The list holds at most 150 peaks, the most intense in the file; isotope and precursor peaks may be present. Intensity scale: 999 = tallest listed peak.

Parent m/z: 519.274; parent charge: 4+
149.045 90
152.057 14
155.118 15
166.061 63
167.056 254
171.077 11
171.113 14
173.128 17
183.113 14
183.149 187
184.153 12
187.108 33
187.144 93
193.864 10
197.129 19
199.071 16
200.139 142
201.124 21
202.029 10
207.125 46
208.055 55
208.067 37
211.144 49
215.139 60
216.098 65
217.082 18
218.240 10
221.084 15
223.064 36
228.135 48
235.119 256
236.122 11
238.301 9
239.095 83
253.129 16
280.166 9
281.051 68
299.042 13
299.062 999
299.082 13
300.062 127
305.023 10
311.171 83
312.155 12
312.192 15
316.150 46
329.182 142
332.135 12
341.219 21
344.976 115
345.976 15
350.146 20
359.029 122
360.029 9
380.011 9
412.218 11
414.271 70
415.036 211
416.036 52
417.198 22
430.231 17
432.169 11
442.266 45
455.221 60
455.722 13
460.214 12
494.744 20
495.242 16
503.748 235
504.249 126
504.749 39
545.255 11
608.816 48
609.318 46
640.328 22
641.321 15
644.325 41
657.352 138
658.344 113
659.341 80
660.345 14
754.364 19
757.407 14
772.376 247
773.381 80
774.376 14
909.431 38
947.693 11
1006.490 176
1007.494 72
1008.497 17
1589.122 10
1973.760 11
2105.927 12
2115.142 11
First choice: ITNITDVTPIPHN[Deamidated]GCRPPK
Estimated confidence: confident
Mods: deamidation on N13
Theoretical neutral mass: 2073.0677 Da
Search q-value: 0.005
Observed mass: 2073.067 Da
Fragment assignments:
171.11 y3++
187.14 a2
197.13 b2-H2O
215.14 b2
311.17 b3-H2O
312.16 b3-NH3
312.19 int. TPI
316.15 int. TDV
329.18 b3
341.22 y3
350.15 int. PHN[Deamidated]
414.27 a4
417.20 int. TDVT
430.23 int. TNIT
432.17 int. N[Deamidated]GCR
442.27 b4
455.22 y8++
455.72 y8++ M+1
503.75 y9++
504.25 y9++ M+1
504.75 y9++ M+2
608.82 y11++
609.32 y11++ M+1
640.33 b6-H2O
641.32 b6-NH3
657.35 y6
658.34 b6
659.34 b6 M+1
660.35 b6 M+2
757.41 b7
772.38 y7
773.38 y7 M+1
909.43 y8
1006.49 y9
1007.49 y9 M+1
1008.50 y9 M+2

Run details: The protease used was trypsin. Acquired on Q Exactive HF with HCD.